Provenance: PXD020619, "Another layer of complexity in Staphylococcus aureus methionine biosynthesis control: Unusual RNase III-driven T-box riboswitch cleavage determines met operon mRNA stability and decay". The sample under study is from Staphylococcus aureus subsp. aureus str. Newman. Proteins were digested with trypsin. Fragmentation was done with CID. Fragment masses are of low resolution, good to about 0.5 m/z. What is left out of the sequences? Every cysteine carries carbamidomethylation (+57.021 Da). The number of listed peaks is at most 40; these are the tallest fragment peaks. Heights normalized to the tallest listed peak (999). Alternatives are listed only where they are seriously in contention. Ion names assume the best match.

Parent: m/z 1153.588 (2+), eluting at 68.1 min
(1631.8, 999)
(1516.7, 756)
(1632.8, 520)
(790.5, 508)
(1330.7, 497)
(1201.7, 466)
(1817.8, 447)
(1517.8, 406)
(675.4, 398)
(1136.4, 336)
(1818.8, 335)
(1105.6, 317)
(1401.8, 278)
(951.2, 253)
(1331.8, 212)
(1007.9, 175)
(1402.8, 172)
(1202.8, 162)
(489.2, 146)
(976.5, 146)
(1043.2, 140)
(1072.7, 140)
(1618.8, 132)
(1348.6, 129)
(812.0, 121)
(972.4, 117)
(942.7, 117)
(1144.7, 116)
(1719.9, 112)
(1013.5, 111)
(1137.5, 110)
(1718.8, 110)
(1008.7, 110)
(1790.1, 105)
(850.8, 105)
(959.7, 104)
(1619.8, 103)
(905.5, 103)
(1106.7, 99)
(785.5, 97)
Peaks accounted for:
mz,ion
489.2,y5
675.4,y7
785.5,b7-17
790.5,y8
905.5,y9
972.4,y18^2
976.5,y10
1072.7,b9
1105.6,y11
1106.7,y11 iso1
1144.7,prec-18^2
1201.7,b10
1202.8,b10 iso1
1330.7,b11
1331.8,b11 iso1
1348.6,y13
1401.8,b12
1402.8,b12 iso1
1516.7,b13
1517.8,b13 iso1
1618.8,y15
1619.8,y15 iso1
1631.8,b14
1632.8,b14 iso1
1718.8,b15
1719.9,b15 iso1
1817.8,b16
1818.8,b16 iso1
Top candidate: YQALLVNRNEEADDSVTIAGK, probability 0.99
Modifications: none
Elemental formula: C98H160N28O36
Calculated monoisotopic mass: 2305.1550 Da
Backbone bonds with an ion: 11 of 20
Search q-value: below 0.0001
Neutral mass: 2305.161 Da
Residues whose order the peaks leave open: Y1-A3, L4-V6, N7-R8, T17-K21